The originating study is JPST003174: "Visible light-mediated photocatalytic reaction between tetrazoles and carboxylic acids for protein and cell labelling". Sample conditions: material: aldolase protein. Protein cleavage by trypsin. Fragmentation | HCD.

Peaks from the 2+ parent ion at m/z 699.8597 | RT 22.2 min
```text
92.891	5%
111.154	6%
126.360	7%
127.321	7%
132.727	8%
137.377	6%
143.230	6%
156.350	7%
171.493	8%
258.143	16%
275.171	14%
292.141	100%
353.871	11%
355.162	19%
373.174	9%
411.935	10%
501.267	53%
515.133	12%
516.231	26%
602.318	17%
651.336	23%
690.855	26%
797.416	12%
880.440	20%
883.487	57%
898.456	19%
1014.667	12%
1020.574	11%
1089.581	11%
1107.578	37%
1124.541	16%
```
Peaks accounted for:
  275.171 y2 +QK
  501.267 y4 +PE
  602.318 y5 +T
  883.487 y8 +PAL
  1107.578 y10 +SH
  651.336 y11^2 +H[Carbamidomethyl]
  292.141 b2 +PH[Carbamidomethyl]
  516.231 b4 +SH
  797.416 b7 +PAL
  898.456 b8 +T
  1124.541 b10 +PE
  258.143 y2-NH3
  1089.581 y10-H2O
  880.440 b8-H2O
  690.855 prec-H2O^2
  355.162 internal PEQ
Best candidate: PH[Carbamidomethyl]SHPALTPEQK [low, 40%]
Neutral mass: 1397.705 Da